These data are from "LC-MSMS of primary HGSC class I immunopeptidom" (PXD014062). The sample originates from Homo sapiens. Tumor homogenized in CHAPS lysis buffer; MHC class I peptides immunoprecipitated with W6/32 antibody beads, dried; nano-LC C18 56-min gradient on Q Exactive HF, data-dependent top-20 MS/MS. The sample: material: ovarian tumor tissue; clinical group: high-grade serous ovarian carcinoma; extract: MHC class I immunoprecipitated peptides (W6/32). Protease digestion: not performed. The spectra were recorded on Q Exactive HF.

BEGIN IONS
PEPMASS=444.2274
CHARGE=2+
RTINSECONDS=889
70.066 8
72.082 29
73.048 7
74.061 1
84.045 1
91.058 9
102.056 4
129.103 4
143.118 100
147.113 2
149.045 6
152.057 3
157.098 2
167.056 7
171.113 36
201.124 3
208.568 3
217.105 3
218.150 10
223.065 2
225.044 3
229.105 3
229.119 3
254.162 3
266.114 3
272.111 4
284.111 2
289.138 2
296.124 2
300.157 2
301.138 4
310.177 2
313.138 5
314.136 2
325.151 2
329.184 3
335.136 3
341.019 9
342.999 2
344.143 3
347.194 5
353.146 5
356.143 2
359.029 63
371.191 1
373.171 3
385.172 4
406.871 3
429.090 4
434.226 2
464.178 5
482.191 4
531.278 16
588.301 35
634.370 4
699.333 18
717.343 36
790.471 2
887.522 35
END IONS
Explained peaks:
- 70.066: imm. P
- 72.082: imm. V
- 84.045: imm. E-H2O
- 102.056: imm. E
- 129.103: y1-H2O
- 143.118: a2
- 147.113: y1
- 171.113: b2
- 201.124: y2-NH3
- 218.150: y2
- 229.119: internal VE
- 296.124: internal PSE-H2O
- 300.157: b3
- 314.136: internal PSE
- 329.184: y3-H2O
- 347.194: y3
- 385.172: internal PSEA
- 434.226: y4
- 531.278: y5
- 588.301: y6
- 699.333: y7-H2O
- 717.343: y7
Top hit: AVEGPSEAK
Match confidence: 99%
Modifications: none | Calculated monoisotopic mass: 886.4396 Da | Precursor mass error: +0.7 ppm | Share of listed intensity explained: 59% | Backbone bonds with an ion: 7 of 8 | From protein: Filamin-A (FLNA, P21333) | Protein positions: 1391-1399 | Protein's organism: Homo sapiens | Precursor neutral mass: 886.440 Da | Order not shown by the fragments: A1-V2